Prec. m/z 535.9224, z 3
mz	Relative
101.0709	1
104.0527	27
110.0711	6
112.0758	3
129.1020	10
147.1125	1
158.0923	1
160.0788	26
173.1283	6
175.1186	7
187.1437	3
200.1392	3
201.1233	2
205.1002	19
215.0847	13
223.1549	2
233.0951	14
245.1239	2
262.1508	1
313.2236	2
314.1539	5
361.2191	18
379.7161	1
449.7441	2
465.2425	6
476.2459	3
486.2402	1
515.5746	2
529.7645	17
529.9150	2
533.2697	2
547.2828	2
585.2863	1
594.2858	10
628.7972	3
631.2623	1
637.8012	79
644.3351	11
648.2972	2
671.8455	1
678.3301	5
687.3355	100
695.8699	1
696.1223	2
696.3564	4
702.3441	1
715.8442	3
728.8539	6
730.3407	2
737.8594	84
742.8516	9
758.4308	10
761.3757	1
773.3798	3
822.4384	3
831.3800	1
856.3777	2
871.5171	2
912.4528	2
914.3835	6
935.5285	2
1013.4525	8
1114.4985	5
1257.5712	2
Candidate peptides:
1. MTVSEEREPADVSR: almost certain
Modifications: none | Elemental formula: C64H108N20O26S | Monoisotopic mass: 1604.7464 Da | Explained intensity: 77% | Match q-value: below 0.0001 | Protein: Adenylate kinase (adk, B2UQN1) | Protein's organism: Akkermansia muciniphila | Precursor neutral mass: 1604.745 Da | Order taken from the database: none
Assignments: 104.0527 [imm M], 158.0923 [y1-NH3], 173.1283 [int TV-CO], 175.1186 [y1], 201.1233 [int TV], 205.1002 [a2], 215.0847 [b2-H2O], 233.0951 [b2], 245.1239 [y2-NH3], 262.1508 [y2], 314.1539 [b3-H2O], 361.2191 [y3], 465.2425 [y8++], 476.2459 [y4], 529.7645 [y9++], 529.9150 [parent-H2O+++], 547.2828 [y5], 585.2863 [y10-H2O++], 594.2858 [y10++], 628.7972 [y11-H2O++], 637.8012 [y11++], 644.3351 [y6], 678.3301 [y12-H2O++], 687.3355 [y12++], 728.8539 [y13-H2O++], 737.8594 [y13++], 773.3798 [y7], 912.4528 [y8-NH3], 1257.5712 [y11-NH3]

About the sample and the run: In terms of species, the sample is from Akkermansia muciniphila ATCC BAA-835. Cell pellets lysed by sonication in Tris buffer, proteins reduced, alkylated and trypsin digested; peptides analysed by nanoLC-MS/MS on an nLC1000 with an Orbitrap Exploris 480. The sample: strain: MucT (ATCC BAA-835); material: cells; medium: basal medium; treatment: vehicle control; time: 21 h. Peptides were generated by digestion with trypsin. Data were collected with HCD fragmentation on Orbitrap Exploris 480.